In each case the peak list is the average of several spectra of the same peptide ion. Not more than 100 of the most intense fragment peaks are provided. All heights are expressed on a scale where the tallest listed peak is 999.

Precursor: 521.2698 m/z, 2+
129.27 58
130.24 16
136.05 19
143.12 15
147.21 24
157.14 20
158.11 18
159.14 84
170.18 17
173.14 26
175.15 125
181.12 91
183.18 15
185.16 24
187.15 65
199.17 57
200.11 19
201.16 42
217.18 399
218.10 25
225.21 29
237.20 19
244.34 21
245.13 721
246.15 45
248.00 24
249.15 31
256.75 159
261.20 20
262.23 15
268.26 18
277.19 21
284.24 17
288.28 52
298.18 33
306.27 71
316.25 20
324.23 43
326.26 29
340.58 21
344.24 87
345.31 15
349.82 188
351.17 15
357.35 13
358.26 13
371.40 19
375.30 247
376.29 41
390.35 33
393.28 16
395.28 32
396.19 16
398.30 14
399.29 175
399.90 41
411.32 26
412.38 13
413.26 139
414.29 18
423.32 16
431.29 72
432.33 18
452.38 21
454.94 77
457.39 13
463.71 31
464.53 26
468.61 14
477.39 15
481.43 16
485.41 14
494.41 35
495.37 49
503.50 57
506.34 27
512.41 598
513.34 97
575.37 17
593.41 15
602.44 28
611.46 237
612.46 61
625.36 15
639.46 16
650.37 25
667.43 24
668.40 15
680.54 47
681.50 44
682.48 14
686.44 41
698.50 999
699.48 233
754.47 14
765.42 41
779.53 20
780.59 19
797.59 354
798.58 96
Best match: DEVSVHSIR (99%)
Modified residues: none; Formula: C43H72N14O16; Intensity explained: 63%; Backbone bonds with an ion: 7 of 8
Marked peaks:
698.50: y6
245.13: b2
217.18: a2
797.59: y7
375.30: y3
611.46: y5
699.48: y6 isotope
349.82: y6^2+
399.29: y7^2+
256.75: y4^2+
413.26: b4-H2O
175.15: y1
798.58: y7 isotope
344.24: b3
431.29: b4
612.46: y5 isotope
288.28: y2
495.37: y4-NH3
680.54: y6-H2O
376.29: y3 isotope
494.41: y4-H2O
326.26: b3-H2O
667.43: b6
316.25: a3
414.29: b4-H2O isotope
432.33: b4 isotope

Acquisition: The sample analysed here came from Zea mays. Fragmentation used: HCD. The fragment scans are low resolution (about ±0.5 m/z).